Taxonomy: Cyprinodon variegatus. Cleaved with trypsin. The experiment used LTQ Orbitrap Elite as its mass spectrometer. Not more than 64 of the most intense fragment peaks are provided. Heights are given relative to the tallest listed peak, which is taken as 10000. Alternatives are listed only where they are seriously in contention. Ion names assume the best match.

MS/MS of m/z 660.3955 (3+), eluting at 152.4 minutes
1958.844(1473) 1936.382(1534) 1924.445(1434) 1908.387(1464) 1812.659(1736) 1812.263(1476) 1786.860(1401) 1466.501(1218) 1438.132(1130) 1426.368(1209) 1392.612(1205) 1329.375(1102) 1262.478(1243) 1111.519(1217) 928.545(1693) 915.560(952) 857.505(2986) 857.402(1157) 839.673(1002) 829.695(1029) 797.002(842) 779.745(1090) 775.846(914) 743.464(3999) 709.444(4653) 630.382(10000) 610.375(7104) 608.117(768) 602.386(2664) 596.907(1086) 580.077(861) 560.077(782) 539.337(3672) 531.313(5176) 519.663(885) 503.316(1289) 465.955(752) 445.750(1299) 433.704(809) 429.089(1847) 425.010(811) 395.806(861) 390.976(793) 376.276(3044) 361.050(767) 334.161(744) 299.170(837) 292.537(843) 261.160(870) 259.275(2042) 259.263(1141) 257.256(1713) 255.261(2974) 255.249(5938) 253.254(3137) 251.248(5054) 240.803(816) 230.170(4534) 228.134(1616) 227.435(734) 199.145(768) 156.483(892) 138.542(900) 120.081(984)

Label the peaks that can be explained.
376.276 (y(1)) | 539.337 (y(2)) | 610.375 (y(3)) | 709.444 (y(4)) | 531.313 (b(3)) | 630.382 (b(4)) | 743.464 (b(5)) | 857.505 (b(6)) | 928.545 (b(7)) | 503.316 (a(3)) | 602.386 (a(4)) | 299.170 (internal LNA) | 120.081 (imm. F) | 230.170 (tag ion)

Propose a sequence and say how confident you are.
(tmt)-GPFVLNAQTIVAYK(tmt), very high

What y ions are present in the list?
y1, y2, y3 and y4.

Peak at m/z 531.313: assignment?
The m/z 531.313 peak is b(3), meaning the first 3 residues (GPF), charge 1+.